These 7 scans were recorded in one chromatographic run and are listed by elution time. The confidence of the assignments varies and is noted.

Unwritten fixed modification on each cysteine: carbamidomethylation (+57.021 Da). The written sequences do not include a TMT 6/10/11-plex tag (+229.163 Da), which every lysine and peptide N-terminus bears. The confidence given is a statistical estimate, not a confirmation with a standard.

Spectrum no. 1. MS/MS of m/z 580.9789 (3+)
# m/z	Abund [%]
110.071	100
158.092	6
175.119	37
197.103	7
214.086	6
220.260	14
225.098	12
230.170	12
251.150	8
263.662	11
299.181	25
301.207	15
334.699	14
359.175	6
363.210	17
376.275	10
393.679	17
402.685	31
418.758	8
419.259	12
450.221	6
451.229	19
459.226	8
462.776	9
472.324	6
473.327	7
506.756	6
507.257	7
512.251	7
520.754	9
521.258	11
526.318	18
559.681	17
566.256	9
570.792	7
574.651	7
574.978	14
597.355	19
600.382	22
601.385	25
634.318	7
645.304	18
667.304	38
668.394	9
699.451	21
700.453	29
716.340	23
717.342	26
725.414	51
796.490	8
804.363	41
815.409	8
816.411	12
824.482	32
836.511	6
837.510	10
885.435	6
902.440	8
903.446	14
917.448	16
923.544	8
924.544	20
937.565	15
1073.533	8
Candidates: {"APQAAGVIHTDFER": "secure, 99%"}
Mods: only the fixed ones
Elemental formula: C74[13C]4H122N21[15N]O23
Measured neutral mass: 1739.915 Da
Peaks accounted for:
ion	m/z
imm. H	110.071
b6	725.414
y6	804.363
y5	667.304
y1	175.119
b7	824.482
y6^2	402.685
y3	451.229
b4	597.355
b3	526.318
y6-H2O^2	393.679
y7	917.448
b1	301.207
b8	937.565
p-H2O^3	574.978
whole tag	230.170
y4	566.256
b5	668.394
y7^2	459.226
y9	1073.533
a7	796.490
internal IH	251.150
y7-H2O^2	450.221
y1-NH3	158.092
Probably mixed in: DEGNAVSHVQLLAR [z=3] - y4 472.324, y5 600.382, b4 645.304, y6 699.451, b5 716.340, b6 815.409, y7 836.511, b7 902.440, y8 923.544

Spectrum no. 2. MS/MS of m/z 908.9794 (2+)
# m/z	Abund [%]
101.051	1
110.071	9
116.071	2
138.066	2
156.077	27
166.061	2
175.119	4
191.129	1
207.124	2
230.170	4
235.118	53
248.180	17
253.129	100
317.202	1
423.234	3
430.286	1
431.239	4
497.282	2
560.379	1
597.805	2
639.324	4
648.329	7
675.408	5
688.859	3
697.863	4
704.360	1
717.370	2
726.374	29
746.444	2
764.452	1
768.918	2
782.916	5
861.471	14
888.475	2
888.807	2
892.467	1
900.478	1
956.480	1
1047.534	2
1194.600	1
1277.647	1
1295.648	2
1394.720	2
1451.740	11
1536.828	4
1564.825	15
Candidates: {"AALIYGQMNEPPGAR": "uncertain, 60%"}
Measured neutral mass: 1815.944 Da
Peaks accounted for:
ion	m/z
y1	175.119
whole tag	230.170
y5	497.282
p-NH3^2	900.478

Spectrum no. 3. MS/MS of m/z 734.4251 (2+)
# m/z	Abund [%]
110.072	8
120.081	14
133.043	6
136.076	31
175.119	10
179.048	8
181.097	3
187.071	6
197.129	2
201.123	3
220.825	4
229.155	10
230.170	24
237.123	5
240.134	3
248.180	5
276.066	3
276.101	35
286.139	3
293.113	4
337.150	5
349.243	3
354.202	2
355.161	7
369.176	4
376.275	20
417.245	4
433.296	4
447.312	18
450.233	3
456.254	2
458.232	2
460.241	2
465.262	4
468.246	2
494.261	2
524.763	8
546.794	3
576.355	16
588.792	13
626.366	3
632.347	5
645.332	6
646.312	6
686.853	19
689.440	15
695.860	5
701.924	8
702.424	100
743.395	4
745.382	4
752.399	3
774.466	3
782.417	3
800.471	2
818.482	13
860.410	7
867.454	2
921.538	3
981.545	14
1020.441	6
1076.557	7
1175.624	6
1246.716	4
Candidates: {"M[Oxidation]GLFGGAGVGK": "probable, 90%"}
Mods: oxidation on M1
Elemental formula: C60[13C]8H112N14[15N]2O17S
Measured neutral mass: 1466.836 Da
Peaks accounted for:
ion	m/z
p-CH4SO^2	702.424
whole tag	230.170
y1	376.275
imm. F	120.081
y2	433.296
y7	774.466
y8	921.538

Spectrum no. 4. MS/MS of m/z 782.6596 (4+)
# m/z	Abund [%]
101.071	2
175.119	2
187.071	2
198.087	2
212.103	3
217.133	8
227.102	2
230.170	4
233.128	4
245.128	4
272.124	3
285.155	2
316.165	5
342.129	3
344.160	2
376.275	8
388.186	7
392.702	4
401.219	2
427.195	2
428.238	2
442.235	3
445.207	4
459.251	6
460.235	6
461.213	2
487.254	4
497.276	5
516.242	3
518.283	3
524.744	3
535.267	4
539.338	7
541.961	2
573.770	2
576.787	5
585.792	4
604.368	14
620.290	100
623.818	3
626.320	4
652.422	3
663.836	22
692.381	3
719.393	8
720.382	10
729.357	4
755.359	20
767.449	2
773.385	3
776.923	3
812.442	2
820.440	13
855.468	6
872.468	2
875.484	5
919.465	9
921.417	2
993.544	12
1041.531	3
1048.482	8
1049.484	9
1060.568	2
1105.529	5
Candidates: {"GHM[Oxidation]VNVGETVGIIAAQSIGEPGTQLTM[Oxidation]R": "probable, 90%"}
Mods: oxidation on M3 and oxidation on M27
Elemental formula: C129[13C]4H224N37[15N]O44S2
Measured neutral mass: 3126.609 Da
Peaks accounted for:
ion	m/z
b11^2	663.836
b12^2	720.382
y8	919.465
y8-CH4SO	855.468
y8^2	460.235
b9-H2O^2	576.787
y10	1105.529
b9^2	585.792
whole tag	230.170
b10-H2O^2	626.320
b5^2	392.702
b8^2	535.267
b6^2	442.235
y10-CH4SO	1041.531
b13^2	776.923
y3^2	212.103
y9-NH3^2	516.242
b14^2	812.442
y1	175.119
y8-CH4SO^2	428.238
imm. Q	101.071

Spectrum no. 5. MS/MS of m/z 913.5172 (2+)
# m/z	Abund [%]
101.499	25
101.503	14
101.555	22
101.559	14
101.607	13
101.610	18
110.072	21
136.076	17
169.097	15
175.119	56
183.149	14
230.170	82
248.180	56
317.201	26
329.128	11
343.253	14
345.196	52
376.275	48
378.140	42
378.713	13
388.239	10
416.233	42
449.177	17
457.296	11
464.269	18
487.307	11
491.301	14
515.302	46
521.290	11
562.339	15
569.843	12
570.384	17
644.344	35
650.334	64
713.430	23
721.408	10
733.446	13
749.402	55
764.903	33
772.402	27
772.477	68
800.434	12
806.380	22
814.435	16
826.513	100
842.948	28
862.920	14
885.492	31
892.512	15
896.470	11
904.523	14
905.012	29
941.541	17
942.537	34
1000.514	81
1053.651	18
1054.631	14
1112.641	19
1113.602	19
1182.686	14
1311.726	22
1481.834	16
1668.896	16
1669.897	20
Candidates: {"DAVEQIDIGGPTLLR": "secure, 99%"}
Mods: only the fixed ones
Elemental formula: C77[13C]4H137N20[15N]O26
Measured neutral mass: 1825.020 Da
Peaks accounted for:
ion	m/z
y8	826.513
whole tag	230.170
b7	1000.514
y1	175.119
b1	345.196
b3	515.302
b2	416.233
b4	644.344
b6	885.492
b5	772.402
a1	317.201
y7	713.430
y12	1311.726
b8	1113.602
y9	941.541
y14	1481.834
y10	1054.631
y11	1182.686
a3	487.307
a2	388.239

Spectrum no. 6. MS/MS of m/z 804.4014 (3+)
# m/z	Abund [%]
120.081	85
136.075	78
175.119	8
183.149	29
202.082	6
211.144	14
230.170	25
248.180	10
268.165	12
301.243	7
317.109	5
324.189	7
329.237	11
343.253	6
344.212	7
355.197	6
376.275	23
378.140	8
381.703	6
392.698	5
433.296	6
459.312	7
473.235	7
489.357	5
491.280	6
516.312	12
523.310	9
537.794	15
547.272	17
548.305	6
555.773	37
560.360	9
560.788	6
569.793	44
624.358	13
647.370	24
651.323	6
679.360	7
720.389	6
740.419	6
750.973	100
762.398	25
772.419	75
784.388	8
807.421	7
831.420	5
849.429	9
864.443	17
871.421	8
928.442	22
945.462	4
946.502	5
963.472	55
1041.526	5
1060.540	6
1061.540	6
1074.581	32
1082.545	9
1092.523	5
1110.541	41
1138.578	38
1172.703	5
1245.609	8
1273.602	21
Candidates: {"NFGVDSNFYPLGSCTM[Oxidation]K": "secure, 99%"}
Mods: oxidation on M16
Elemental formula: C101[13C]8H165N23[15N]2O32S2
Measured neutral mass: 2410.182 Da
Peaks accounted for:
ion	m/z
imm. F	120.081
imm. Y	136.075
b7	963.472
y8^2	569.793
b8	1110.541
y8	1138.578
y8-CH4SO	1074.581
internal PL-CO	183.149
b5	762.398
whole tag	230.170
b4	647.370
y1	376.275
y6	928.442
b9	1273.602
y6-CH4SO	864.443
y8-CH4SO^2	537.794
internal PL	211.144
y3	624.358
internal PLG	268.165
y2	523.310
b6	849.429
a8	1082.545
y3-CH4SO	560.360
y5	871.421
y4	784.388
a9	1245.609
b1	344.212
y5-CH4SO	807.421
y2-CH4SO	459.312
y9^2	651.323
b3	548.305
b2	491.280
y8-H2O^2	560.788
internal PLGS	355.197
internal SN	202.082
y4-CH4SO	720.389
b8-H2O	1092.523
y4^2	392.698
y7	1041.526
internal DSN	317.109
b6-H2O	831.420
b7-H2O	945.462

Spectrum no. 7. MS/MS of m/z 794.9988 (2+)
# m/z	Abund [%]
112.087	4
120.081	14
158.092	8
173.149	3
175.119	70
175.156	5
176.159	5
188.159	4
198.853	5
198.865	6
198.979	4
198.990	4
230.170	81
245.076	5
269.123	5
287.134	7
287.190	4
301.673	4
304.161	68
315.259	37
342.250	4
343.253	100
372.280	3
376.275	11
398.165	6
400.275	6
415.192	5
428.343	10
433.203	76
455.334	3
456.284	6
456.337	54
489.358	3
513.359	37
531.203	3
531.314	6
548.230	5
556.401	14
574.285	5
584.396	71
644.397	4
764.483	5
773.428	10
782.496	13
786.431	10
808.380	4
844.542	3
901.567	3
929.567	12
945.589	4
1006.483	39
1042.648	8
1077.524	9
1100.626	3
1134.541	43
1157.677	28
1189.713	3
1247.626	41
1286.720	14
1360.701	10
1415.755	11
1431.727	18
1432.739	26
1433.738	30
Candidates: {"GIMLTGGGALLK": "probable, 90%"}
Mods: only the fixed ones
Elemental formula: C66[13C]8H131N15[15N]2O18S
Measured neutral mass: 1587.983 Da
Peaks accounted for:
ion	m/z
whole tag	230.170
y1	376.275
b2	400.275
b3	531.314
b1	287.190
y8	945.589
b4	644.397
y10	1189.713
y7	844.542
b10	1100.626
y2	489.358
a2	372.280
Probably mixed in: LLGAPTFLDEER [z=2] - y1 175.119, y2 304.161, y3 433.203, b2 456.337, b3 513.359, y4 548.230, b4 584.396, b6 782.496, y6 808.380, b7 929.567, y8 1006.483, b8 1042.648, y9 1077.524, y10 1134.541, b9 1157.677, y11 1247.626, b10 1286.720, b11 1415.755

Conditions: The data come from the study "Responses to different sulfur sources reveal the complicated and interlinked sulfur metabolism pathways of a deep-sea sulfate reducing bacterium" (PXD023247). Taxon: Oceanidesulfovibrio marinus. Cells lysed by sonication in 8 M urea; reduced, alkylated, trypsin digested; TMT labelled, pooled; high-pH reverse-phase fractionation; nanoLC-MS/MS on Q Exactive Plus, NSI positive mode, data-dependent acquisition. Sample details: run type: fraction series; strain: CS1; material: cells. Peptides were generated by digestion with trypsin. Instrument and fragmentation method: Q Exactive Plus, HCD.